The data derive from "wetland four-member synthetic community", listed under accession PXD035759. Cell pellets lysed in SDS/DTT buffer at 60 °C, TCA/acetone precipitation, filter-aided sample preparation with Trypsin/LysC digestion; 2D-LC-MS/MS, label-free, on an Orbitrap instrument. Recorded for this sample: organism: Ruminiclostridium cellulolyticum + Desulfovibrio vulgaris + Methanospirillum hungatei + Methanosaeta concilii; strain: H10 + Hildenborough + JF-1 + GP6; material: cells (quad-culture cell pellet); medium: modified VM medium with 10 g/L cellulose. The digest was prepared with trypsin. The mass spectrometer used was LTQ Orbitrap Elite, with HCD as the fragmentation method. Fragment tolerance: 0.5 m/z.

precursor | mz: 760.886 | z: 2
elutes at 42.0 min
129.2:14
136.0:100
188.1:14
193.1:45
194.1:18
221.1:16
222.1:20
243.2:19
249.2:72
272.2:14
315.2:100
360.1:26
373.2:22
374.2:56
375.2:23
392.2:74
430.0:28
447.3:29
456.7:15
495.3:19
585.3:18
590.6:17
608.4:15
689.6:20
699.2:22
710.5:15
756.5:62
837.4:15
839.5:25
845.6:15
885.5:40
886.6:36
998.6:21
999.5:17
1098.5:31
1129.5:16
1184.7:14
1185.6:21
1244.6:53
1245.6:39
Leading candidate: YIDMIEGGIVDPAK
Match confidence: confident, 99%
Other candidates: -
Calculated mass: 1519.7592 Da; Share of listed intensity explained: 47%; Cleavages seen: 6 of 13; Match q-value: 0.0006; Species: Ruminiclostridium cellulolyticum; Precursor neutral mass: 1519.757 Da; Order not shown by the fragments: Y1-I2, G7-D11, P12-K14
Peaks accounted for:
m/z 249.2: a2
m/z 315.2: y3
m/z 374.2: b3-H2O
m/z 392.2: b3
m/z 495.3: a4
m/z 608.4: a5
m/z 756.5: y8
m/z 885.5: y9
m/z 998.6: y10
m/z 999.5: y10 13C
m/z 1129.5: y11
m/z 1244.6: y12
m/z 1245.6: y12 13C